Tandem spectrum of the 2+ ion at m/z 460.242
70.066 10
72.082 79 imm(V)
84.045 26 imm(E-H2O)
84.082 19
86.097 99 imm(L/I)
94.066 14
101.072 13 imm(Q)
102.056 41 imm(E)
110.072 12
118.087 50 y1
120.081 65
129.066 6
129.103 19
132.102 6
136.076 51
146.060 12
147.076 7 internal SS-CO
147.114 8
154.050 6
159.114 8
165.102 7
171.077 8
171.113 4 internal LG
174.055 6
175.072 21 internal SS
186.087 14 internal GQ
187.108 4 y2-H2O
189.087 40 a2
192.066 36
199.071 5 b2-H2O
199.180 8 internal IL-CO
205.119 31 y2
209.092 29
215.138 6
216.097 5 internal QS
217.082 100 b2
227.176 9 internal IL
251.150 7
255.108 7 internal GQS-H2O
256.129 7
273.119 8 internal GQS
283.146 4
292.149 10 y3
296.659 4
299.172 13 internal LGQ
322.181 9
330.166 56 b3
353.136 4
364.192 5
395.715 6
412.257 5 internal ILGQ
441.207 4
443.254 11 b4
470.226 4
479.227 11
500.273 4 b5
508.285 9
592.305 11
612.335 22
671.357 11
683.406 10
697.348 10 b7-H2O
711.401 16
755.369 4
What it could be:
#1 SEILGQSSV (confidence 0.99)
Molecular formula: C38H66N10O16
Monoisotopic mass: 918.4658 Da
Explained intensity: 59%
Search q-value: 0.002
Protein match: WD repeat-containing protein 47 (WDR47, O94967)
Protein positions: 389-397
Taxon: Homo sapiens
Precursor neutral mass: 918.469 Da
Order not fixed by the main ion series: S1-E2

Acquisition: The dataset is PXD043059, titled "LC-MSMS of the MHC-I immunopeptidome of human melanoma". Taxonomy: Homo sapiens. The sample: extract: MHC class I immunoprecipitated peptides. No protease was added before measurement. Spectra were acquired on orbitrap.